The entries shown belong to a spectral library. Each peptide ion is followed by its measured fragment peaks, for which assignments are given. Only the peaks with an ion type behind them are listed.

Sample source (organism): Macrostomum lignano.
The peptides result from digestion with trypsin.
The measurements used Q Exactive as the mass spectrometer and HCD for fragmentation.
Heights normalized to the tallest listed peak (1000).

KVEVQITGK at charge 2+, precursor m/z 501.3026
101.071 (110) "imm(Q)"
101.108 (59) "a(1)"
102.055 (39) "imm(E)"
129.102 (1000) "y(1)-H2O"
130.086 (89) "y(1)-NH3"
147.113 (134) "y(1)"
186.124 (67) "y(2)-H2O"
204.134 (192) "y(2)"
211.144 (41) "b(2)-NH3"
228.170 (45) "b(2)"
305.182 (191) "y(3)"
339.166 (48) "EVQ-H2O internal"
357.177 (91) "EVQ internal"
418.266 (82) "y(4)"
492.790 (52) "precursor-NH3 2+"
546.324 (54) "y(5)"
645.393 (72) "y(6)"
774.435 (247) "y(7)"
873.503 (158) "y(8)"
Conf.: 0.99

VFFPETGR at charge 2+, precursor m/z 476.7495
102.056 (17) "imm(E)"
120.081 (1000) "imm(F)"
158.092 (48) "y(1)-NH3"
159.077 (51) "TG internal"
175.119 (157) "y(1)"
199.108 (25) "PE-CO internal"
219.149 (669) "a(2)"
227.103 (53) "PE internal"
247.144 (357) "b(2)"
280.145 (131) "y(5) 2+"
333.188 (153) "y(3)"
462.231 (82) "y(4)"
542.255 (21) "y(5)-NH3"
559.284 (723) "y(5)"
688.344 (19) "y(6)-H2O"
706.352 (414) "y(6)"
853.421 (73) "y(7)"
Conf.: 0.99

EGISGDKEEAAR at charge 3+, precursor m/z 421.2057
102.056 (173) "a(1)"
145.061 (109) "SG internal"
158.093 (71) "y(1)-NH3"
159.077 (80) "a(2)"
169.061 (189) "b(2)-H2O"
175.119 (375) "y(1)"
187.072 (116) "b(2)"
244.129 (97) "DK internal"
246.156 (106) "y(2)"
282.144 (70) "b(3)-H2O"
317.193 (279) "y(3)"
343.677 (73) "y(6)-NH3 2+"
352.191 (253) "y(6) 2+"
369.177 (84) "b(4)-H2O"
409.704 (127) "y(7) 2+"
428.226 (67) "y(4)-H2O"
429.209 (96) "y(4)-NH3"
438.215 (393) "y(8) 2+"
446.236 (437) "y(4)"
472.726 (151) "y(9)-H2O 2+"
481.731 (1000) "y(9) 2+"
557.268 (99) "y(5)-H2O"
575.279 (624) "y(5)"
703.374 (108) "y(6)"
Conf.: 0.99

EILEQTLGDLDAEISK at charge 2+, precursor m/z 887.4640
101.072 (128) "imm(Q)"
102.055 (94) "a(1)"
129.102 (107) "y(1)-H2O"
130.087 (73) "y(1)-NH3"
147.113 (97) "y(1)"
215.139 (979) "a(2)"
225.124 (91) "b(2)-H2O"
234.145 (325) "y(2)"
240.098 (139) "EQ-H2O internal"
243.134 (1000) "b(2)"
258.108 (136) "EQ internal"
338.208 (216) "b(3)-H2O"
347.229 (239) "y(3)"
356.219 (128) "b(3)"
371.193 (177) "LEQ internal"
476.273 (122) "y(4)"
485.261 (86) "b(4)"
547.311 (220) "y(5)"
662.334 (94) "y(6)"
775.420 (137) "y(7)"
890.445 (90) "y(8)"
947.470 (474) "y(9)"
1060.552 (225) "y(10)"
1161.602 (260) "y(11)"
1272.625 (98) "y(12)-NH3"
Conf.: 0.99

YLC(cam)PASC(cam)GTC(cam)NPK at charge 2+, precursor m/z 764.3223
129.102 (77) "y(1)-H2O"
133.043 (1000) "imm(C(cam))"
136.076 (521) "imm(Y)"
141.102 (61) "PA-CO internal"
169.097 (65) "PA internal"
244.165 (167) "y(2)"
249.160 (690) "a(2)"
277.155 (368) "b(2)"
329.128 (200) "C(cam)PA internal"
358.207 (59) "y(3)"
409.190 (61) "a(3)"
416.158 (62) "C(cam)PAS internal"
437.185 (239) "b(3)"
518.238 (63) "y(4)"
546.234 (208) "y(10) 2+"
617.243 (91) "y(11)-H2O 2+"
626.249 (251) "y(11) 2+"
676.307 (124) "y(6)"
836.340 (118) "y(7)"
923.371 (207) "y(8)"
994.409 (103) "y(9)"
1091.459 (663) "y(10)"
1251.488 (102) "y(11)"
Conf.: 0.99

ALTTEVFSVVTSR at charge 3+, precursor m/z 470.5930
120.081 (1000) "imm(F)"
157.134 (237) "a(2)"
175.119 (67) "y(1)"
185.129 (67) "b(2)"
363.199 (187) "y(3)"
462.266 (337) "y(4)"
561.336 (46) "y(5)"
597.322 (44) "b(6)-H2O"
648.367 (150) "y(6)"
795.433 (62) "y(7)"
Conf.: 0.99